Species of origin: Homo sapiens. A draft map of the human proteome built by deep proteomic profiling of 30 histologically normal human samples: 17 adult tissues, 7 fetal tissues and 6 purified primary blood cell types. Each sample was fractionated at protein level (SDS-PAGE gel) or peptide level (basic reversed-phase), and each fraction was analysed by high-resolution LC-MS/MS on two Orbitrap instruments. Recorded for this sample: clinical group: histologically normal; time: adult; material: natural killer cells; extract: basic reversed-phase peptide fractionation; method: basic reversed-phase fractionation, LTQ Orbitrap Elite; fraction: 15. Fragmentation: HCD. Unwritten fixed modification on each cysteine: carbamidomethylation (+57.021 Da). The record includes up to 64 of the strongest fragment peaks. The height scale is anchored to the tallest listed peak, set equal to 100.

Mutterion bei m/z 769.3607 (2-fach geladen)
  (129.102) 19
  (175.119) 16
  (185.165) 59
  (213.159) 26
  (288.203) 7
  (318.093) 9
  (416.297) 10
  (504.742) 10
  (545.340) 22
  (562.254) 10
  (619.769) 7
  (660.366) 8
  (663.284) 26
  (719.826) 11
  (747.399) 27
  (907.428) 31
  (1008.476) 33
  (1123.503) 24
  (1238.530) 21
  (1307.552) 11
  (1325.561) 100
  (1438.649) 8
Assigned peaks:
mz,ion
175.119,y1
185.165,a2
213.159,b2
288.203,y2
318.093,int(SDD)
416.297,y3
504.742,y8 2+
545.340,y4
562.254,y9 2+
619.769,y10 2+
660.366,y5
663.284,y11 2+
719.826,y12 2+
747.399,y6
907.428,y7
1008.476,y8
1123.503,y9
1238.530,y10
1307.552,y11-H2O
1325.561,y11
1438.649,y12
Possible identities: {"VLSDDTCSDEKIR": 0.99}
Mods: only the fixed ones
Formula: C61H104N18O26S
Mass error: -1.4 ppm
Bond coverage: 12 of 12
Observed mass: 1536.707 Da
Order taken from the database: none